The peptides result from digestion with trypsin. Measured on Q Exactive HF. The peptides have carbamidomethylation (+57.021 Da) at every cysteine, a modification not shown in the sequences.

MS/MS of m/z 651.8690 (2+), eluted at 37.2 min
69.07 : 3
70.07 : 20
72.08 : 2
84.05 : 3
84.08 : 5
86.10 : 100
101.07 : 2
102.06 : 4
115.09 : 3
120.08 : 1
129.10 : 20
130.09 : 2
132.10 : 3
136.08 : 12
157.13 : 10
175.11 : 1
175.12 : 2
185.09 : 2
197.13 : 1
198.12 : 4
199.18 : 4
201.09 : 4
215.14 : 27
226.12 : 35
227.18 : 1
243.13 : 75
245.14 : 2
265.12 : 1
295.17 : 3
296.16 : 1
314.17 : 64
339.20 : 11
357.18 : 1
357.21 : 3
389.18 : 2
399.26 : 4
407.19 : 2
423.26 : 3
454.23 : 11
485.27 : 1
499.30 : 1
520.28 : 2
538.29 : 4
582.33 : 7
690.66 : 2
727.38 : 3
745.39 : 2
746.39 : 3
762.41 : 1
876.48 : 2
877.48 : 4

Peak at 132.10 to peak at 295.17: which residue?
The spacing of 163.07 matches tyrosine (Y), whose residue mass is 163.06.

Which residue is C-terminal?
L/I = leucine or isoleucine.

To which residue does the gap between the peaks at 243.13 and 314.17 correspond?
Taking the difference yields 71.04, in agreement with alanine (A), residue mass 71.04.

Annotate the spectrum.
| m/z | ion |
|---|---|
| 132.10 | y1 +L |
| 295.17 | y2 +Y |
| 423.26 | y3 +K |
| 538.29 | y4 +D |
| 876.48 | y7 +PQI |
| 243.13 | b2 +IE |
| 314.17 | b3 +A |
| 520.28 | y4-H2O |
| 762.41 | y6-NH3 |
| 296.16 | b3-H2O |
| 215.14 | a2 |
| 198.12 | internal PQ-CO |
| 201.09 | internal EA |
| 226.12 | internal PQ |
| 339.20 | internal IPQ |
| 357.18 | internal QID |
| 357.21 | internal IDK |
| 407.19 | internal DKY |
| 454.23 | internal PQID |
| 485.27 | internal QIDK |
| 582.33 | internal PQIDK |
| 745.39 | internal PQIDKY |
| 70.07 | immonium P |
| 84.05 | immonium E-H2O |
| 84.08 | immonium K-NH3 |
| 86.10 | immonium L/I |
| 101.07 | immonium Q |
| 102.06 | immonium E |
| 136.08 | immonium Y |

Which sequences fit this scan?
1) IEAIPQIDKYL, probability 0.99

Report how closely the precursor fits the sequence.
The expected m/z is 651.8688, making the error +0.3 ppm.

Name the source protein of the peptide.
Glutathione S-transferase class-mu 26 kDa isozyme (P08515, Schistosoma japonicum), residues 183 to 193.